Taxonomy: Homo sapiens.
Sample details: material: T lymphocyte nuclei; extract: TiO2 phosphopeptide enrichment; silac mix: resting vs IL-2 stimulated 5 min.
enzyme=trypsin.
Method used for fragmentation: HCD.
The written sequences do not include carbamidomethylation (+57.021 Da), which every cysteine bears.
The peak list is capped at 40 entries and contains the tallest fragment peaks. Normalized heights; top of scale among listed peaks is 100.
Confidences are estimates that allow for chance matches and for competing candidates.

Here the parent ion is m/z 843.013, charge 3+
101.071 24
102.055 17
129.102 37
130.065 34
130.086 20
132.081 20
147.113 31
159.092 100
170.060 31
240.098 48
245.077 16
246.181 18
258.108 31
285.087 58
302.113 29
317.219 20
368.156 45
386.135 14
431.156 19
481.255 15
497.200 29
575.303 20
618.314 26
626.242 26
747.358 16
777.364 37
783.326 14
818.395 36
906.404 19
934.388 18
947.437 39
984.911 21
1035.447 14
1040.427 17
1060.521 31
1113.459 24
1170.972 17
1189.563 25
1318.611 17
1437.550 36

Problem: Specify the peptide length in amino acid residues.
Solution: 22 residues in total.

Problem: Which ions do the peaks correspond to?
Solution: 147.113 y1, 246.181 y2, 317.219 y3, 575.303 y5, 777.364 y7, 906.404 y8, 1035.447 y9, 1437.550 y13, 783.326 y14++, 934.388 y17++, 984.911 y18++, 1113.459 y20++, 1170.972 y21++, 302.113 b2, 431.156 b3, 129.102 y1-H2O, 130.086 y1-NH3, 1040.427 y19-NH3++, 240.098 int(EQ-H2O), 245.077 int(DE), 258.108 int(EQ), 101.071 Imm-Q, 102.055 Imm-E, 159.092 Imm-W

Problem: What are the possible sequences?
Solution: {"WDEQTSNTKGDDDEESDEEAVK": 0.99}

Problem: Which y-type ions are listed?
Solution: y1, y2, y3, y5, y7, y8, y9, y13, y14, y17, y18, y20 and y21.

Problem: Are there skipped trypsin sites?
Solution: Number missed: 1, directly after K9.

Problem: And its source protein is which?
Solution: U4/U6 small nuclear ribonucleoprotein Prp3 (PRPF3, O43395), residues 604 to 625.

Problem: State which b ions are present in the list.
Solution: b2 and b3.